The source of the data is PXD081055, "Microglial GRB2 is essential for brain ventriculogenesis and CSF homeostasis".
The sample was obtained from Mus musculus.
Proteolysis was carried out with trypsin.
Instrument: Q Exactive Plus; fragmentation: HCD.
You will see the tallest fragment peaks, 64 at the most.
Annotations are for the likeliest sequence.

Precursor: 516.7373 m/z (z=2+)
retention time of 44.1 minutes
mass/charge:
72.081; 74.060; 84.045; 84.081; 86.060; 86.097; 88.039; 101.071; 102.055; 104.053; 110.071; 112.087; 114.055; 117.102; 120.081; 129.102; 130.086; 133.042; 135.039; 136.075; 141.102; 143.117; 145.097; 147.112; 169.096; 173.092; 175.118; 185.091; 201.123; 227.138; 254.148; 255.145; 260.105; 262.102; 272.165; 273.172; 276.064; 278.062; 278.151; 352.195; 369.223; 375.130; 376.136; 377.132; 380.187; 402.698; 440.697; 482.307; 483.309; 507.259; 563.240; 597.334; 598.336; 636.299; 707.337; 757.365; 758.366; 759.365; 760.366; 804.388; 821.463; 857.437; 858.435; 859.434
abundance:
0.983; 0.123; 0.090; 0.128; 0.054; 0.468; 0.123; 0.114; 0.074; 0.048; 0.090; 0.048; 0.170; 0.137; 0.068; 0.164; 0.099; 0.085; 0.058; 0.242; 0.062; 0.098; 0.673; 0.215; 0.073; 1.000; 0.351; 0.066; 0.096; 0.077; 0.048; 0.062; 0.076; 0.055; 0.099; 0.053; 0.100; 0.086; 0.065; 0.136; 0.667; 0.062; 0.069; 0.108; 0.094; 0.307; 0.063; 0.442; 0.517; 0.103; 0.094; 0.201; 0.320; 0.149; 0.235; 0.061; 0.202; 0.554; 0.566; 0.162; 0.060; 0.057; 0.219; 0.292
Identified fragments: 147.112 y1 +K | 507.259 y4 +C[Carbamidomethyl]SI | 636.299 y5 +E | 707.337 y6 +A | 804.388 y7 +P | 402.698 y7++ | 114.055 b1 +[Acetyl]-A | 129.102 y1-H2O | 130.086 y1-NH3 | 86.060 a1 | 84.045 Imm-E-H2O | 84.081 Imm-K-NH3 | 86.097 Imm-L/I | 88.039 Imm-D | 102.055 Imm-E | 133.042 Imm-C(cam)
Rank 1: [Acetyl]-ADPAEC[Carbamidomethyl]SIK, probability 99%
Modifications: acetylation on the N-terminus and carbamidomethylation on C6
Molecular formula: C42H69N11O17S
Monoisotopic mass: 1031.4594 Da
Precursor error: +0.7 ppm
Bond coverage: 6 of 8
Precursor neutral mass: 1031.460 Da
Residues the ladder does not order: C6-I8